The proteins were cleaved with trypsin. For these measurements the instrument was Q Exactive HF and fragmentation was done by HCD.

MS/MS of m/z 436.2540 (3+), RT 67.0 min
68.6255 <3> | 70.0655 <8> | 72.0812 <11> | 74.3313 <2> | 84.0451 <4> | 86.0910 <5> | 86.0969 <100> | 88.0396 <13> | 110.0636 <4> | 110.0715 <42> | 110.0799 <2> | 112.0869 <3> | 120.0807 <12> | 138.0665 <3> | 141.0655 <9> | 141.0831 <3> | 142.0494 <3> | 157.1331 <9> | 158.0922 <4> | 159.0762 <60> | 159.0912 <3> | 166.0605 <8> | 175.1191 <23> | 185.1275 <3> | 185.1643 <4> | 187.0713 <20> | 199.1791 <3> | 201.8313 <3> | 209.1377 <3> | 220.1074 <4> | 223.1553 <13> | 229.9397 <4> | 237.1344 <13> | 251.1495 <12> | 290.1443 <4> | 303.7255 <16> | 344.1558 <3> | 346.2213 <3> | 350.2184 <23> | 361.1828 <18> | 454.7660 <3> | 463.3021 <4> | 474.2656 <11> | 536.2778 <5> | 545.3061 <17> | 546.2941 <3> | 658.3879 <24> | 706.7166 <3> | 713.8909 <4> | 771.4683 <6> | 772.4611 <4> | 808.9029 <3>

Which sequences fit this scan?
DALVHILALADR
How sure: secure, 99%

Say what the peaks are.
86.0969  imm(L/I)
159.0762  a2+
110.0715  imm(H)
658.3879  y6+
175.1191  y1+
350.2184  internal LVH
187.0713  b2+
361.1828  y3+
545.3061  y5+
88.0396  a1+
237.1344  internal VH
223.1553  internal HI-CO
251.1495  internal HI
474.2656  y4+
72.0812  imm(V)
157.1331  internal AL-CO
771.4683  y7+
536.2778  b5+
463.3021  internal LVHI
290.1443  y2+
158.0922  y1-NH3+
344.1558  y3-NH3+
112.0869  imm(R-NH3)
454.7660  y8++
209.1377  internal VH-CO
185.1275  internal AL